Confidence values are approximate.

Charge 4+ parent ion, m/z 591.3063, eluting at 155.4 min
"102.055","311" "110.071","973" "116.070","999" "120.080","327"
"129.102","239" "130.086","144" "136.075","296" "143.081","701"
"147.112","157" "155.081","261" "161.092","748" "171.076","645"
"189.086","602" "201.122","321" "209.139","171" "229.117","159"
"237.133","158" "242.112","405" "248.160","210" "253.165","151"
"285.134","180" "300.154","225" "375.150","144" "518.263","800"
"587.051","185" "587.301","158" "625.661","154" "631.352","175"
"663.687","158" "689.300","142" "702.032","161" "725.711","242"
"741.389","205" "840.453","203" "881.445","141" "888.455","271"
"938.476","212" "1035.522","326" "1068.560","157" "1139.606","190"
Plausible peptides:
#1 STADLVIRPTGSEPGSYFHVTK: 0.90
Elemental formula: C105H164N28O34; Error: -0.2 ppm; Share of listed intensity explained: 83%; Bonds covered: 10 of 21; Neutral mass: 2361.196 Da; Residues whose order the peaks leave open: S1-T2, A3-D4, I7-E13, S16-Y17, F18-V20
Peak annotations:
"102.055","311"[imm E] "110.071","973"[imm H] "116.070","999"[y2-NH3++] "120.080","327"[imm F]
"129.102","239"[y1-H2O] "130.086","144"[y1-NH3] "136.075","296"[imm Y] "143.081","701"[unknown]
"147.112","157"[y1] "155.081","261"[PG internal] "161.092","748"[a2] "171.076","645"[b2-H2O]
"189.086","602"[b2] "201.122","321"[VT internal] "209.139","171"[HV-CO internal] "229.117","159"[DL internal]
"237.133","158"[HV internal] "242.112","405"[b3-H2O] "248.160","210"[y2] "253.165","151"[unknown]
"285.134","180"[FH internal] "300.154","225"[ADL internal] "375.150","144"[b4] "518.263","800"[y9++]
"587.051","185"[parent-NH3++++] "587.301","158"[b6] "625.661","154"[y17+++] "631.352","175"[y5]
"663.687","158"[unknown] "689.300","142"[PGSYFH internal] "702.032","161"[unknown] "725.711","242"[unknown]
"741.389","205"[unknown] "840.453","203"[unknown] "881.445","141"[y7] "888.455","271"[y16++]
"938.476","212"[y8] "1035.522","326"[y9] "1068.560","157"[unknown] "1139.606","190"[unknown]

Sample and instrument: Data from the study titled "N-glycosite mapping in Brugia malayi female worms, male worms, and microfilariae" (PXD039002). The sample comes from Brugia malayi. Worm lysis in SDS/DTT, FASP trypsin digestion, optional Fbs1-GYR N-glycopeptide enrichment, PNGase F deglycosylation in 18O water; nanoLC C18 (Aurora 25 cm) 180 min gradient, Q Exactive, top-10 stepped-energy HCD, technical triplicates. Sample conditions: material: whole worms; time: adult male; treatment: PNGase F deglycosylation in 18O water; extract: total tryptic peptides (no enrichment). The sample was digested using trypsin. Data acquired on Q Exactive.